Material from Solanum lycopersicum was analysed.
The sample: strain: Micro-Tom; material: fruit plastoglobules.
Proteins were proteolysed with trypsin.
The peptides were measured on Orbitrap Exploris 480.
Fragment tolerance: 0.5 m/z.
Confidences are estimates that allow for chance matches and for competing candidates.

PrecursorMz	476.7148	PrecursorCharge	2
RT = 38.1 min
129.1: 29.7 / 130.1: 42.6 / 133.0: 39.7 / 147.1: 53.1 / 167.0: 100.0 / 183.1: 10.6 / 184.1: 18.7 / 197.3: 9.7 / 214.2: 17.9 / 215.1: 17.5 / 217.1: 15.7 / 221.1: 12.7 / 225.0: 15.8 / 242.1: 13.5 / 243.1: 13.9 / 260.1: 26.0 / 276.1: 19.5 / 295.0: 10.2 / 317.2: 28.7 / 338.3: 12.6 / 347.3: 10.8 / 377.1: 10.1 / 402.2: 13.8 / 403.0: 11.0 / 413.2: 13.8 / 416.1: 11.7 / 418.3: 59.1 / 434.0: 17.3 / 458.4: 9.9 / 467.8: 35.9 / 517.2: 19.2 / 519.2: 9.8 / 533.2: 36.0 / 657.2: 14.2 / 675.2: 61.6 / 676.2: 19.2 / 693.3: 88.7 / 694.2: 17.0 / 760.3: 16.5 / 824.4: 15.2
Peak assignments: 147.1 is y1 | 317.2 is y3 | 418.3 is y4 | 533.2 is y5 | 693.3 is y6 | 347.3 is y6++ | 824.4 is y7 | 129.1 is y1-H2O | 130.1 is y1-NH3 | 242.1 is b2-H2O | 243.1 is b2-NH3 | 402.2 is b3-H2O | 517.2 is b4-H2O | 675.2 is b6-H2O | 260.1 is b2 or y2 | 467.8 is precursor-H2O++ | 694.2 is y6 iso1
Proposed sequence: QMC[Carbamidomethyl]DTGIK
Posterior probability: 99%
PTMs: carbamidomethylation on C3; Precursor mass error: -0.4 ppm; Neutral mass: 951.415 Da; Order not shown by the fragments: G6-I7